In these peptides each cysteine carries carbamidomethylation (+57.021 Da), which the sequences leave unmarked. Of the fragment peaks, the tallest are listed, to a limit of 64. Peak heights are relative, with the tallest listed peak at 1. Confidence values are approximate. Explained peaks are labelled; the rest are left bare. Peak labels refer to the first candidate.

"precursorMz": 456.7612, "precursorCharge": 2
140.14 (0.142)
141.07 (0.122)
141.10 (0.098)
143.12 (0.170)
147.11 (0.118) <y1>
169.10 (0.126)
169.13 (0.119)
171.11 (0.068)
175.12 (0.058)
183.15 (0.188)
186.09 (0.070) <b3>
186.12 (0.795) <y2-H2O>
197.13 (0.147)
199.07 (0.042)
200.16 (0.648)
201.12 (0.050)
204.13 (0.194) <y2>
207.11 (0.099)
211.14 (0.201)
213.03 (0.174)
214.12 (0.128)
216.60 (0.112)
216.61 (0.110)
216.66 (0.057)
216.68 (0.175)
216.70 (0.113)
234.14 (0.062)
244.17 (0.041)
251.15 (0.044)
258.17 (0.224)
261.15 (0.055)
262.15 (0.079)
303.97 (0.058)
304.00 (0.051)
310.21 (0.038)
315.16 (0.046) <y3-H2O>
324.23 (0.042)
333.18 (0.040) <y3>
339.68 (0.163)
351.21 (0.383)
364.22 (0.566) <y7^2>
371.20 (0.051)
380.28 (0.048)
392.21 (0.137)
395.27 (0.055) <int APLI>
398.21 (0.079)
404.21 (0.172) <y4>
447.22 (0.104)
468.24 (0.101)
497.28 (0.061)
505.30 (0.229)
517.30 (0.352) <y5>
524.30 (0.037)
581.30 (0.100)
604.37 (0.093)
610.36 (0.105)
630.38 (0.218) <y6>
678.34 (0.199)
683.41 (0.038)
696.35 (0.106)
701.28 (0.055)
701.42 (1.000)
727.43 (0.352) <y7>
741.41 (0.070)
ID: GGAPLIAEGK
Confidence in the match: very high, 99%
Modified residues: none
Matched intensity: 30%
Backbone bonds with an ion: 7 of 9
Organism: Bos taurus
Measured neutral mass: 911.508 Da

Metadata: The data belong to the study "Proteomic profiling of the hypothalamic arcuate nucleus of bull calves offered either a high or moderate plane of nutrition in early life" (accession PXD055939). Sampled organism(s): Bos taurus. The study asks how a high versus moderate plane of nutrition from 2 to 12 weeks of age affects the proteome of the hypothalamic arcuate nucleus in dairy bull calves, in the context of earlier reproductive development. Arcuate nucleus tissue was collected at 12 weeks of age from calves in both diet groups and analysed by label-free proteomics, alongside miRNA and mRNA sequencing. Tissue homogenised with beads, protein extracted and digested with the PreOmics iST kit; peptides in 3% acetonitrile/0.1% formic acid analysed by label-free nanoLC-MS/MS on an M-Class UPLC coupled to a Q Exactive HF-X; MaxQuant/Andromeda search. Conditions of this sample: material: hypothalamic arcuate nucleus. Proteolysis: trypsin. Fragmentation was done with HCD.